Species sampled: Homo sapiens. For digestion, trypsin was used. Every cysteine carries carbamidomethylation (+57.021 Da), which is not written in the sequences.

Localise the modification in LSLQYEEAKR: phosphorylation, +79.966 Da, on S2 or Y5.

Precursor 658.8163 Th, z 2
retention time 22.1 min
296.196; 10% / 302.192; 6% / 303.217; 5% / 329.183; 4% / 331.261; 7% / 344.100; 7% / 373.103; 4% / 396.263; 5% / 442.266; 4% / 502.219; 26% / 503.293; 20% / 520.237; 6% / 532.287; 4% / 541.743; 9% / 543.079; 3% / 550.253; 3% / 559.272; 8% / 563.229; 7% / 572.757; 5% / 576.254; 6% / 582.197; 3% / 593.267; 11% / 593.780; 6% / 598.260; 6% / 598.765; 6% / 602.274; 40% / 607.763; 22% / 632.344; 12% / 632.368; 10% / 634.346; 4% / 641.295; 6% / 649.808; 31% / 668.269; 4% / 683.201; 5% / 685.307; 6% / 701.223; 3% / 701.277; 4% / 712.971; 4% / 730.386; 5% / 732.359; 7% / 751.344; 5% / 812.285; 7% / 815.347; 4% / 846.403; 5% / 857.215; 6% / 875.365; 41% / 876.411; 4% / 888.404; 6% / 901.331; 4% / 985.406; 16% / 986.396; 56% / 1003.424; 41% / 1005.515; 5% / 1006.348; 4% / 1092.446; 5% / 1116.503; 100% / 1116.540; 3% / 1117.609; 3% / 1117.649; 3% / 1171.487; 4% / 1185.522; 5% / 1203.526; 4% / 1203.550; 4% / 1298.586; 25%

Placement on Y5 fits y6 at 875.365, y7 at 1003.424 and y8 at 1116.503; placement on S2 does not. The residue carrying it is Y5: LSLQY[Phospho]EEAKR.

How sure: 99%
Peak assignments: 296.196 = b3-H2O, 303.217 = y2, 329.183 = internal SLQ, 442.266 = b4, 502.219 = y7²⁺, 503.293 = y4, 550.253 = y8-NH3²⁺, 593.267 = y9-H2O²⁺, 602.274 = y9²⁺, 632.344 = y5, 649.808 = parent-H2O²⁺, 668.269 = b5-NH3, 685.307 = b5, 875.365 = y6, 985.406 = y7-H2O, 986.396 = y7-NH3, 1003.424 = y7, 1116.503 = y8, 1185.522 = y9-H2O, 1203.550 = y9